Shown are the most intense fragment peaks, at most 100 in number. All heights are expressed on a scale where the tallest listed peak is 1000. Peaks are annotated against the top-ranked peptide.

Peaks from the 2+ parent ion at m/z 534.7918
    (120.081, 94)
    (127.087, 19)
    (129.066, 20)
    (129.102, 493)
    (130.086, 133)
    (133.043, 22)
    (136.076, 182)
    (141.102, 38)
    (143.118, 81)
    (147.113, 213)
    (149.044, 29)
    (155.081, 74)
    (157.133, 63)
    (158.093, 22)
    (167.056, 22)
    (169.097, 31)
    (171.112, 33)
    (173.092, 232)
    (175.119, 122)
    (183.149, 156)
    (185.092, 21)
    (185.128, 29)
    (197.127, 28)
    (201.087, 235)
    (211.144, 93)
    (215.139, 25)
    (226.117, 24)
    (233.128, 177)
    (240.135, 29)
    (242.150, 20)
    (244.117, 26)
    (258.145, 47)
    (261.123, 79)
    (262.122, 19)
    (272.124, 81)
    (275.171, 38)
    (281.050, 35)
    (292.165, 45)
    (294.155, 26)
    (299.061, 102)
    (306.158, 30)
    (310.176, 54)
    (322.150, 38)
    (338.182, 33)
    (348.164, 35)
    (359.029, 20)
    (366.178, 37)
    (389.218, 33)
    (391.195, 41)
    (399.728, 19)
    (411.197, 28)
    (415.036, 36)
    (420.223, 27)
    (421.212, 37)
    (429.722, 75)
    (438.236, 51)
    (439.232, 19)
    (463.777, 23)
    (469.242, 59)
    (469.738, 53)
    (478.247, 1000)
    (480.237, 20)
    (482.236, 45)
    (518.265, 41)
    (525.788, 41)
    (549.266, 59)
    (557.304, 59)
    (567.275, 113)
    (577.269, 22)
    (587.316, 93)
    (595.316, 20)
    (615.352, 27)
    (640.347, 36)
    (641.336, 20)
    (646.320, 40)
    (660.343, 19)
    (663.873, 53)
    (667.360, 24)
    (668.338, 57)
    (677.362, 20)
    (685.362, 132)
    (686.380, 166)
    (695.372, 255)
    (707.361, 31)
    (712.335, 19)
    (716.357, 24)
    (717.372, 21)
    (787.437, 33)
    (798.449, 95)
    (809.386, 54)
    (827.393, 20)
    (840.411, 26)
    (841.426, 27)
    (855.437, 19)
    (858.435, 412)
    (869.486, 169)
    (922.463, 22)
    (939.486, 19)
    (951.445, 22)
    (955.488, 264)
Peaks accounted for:
- 147.113: y1+
- 310.176: y2+
- 438.236: y3+
- 567.275: y4+
- 695.372: y5+
- 858.435: y6+
- 429.722: y6++
- 955.488: y7+
- 478.247: y7++
- 211.144: b2+
- 922.463: b7+
- 129.102: y1-H2O+
- 130.086: y1-NH3+
- 292.165: y2-H2O+
- 420.223: y3-H2O+
- 421.212: y3-NH3+
- 549.266: y4-H2O+
- 677.362: y5-H2O+
- 469.242: y7-H2O++
- 469.738: y7-NH3++
- 183.149: a2+
- 525.788: precursor-H2O++
- 233.128: internal PY-CO
- 240.135: internal KE-H2O
- 258.145: internal KE
- 261.123: internal PY
- 389.218: internal PYK
- 518.265: internal PYKE
- 646.320: internal PYKEQ
- 809.386: internal PYKEQY
- 136.076: imm(Y)
Putative peptide: LPYKEQYK
Certainty: 0.99
Other possibilities: nothing close
Modified residues: none
Elemental formula: C51H77N11O14
Precursor mass error: +3.6 ppm
Intensity explained: 57%
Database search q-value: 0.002
From protein: Complement component 6, duplicate 2 (LOC127370008, A0A8C4NZE6)
Location: 815-822
Protein's organism: Dicentrarchus labrax
Stretches of unproven order: none

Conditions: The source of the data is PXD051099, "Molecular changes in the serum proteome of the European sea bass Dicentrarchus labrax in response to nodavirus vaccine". Source organism: Dicentrarchus labrax. Experimental condition: material: blood serum. The sample was digested using trypsin. For these measurements the instrument was Orbitrap Exploris 480.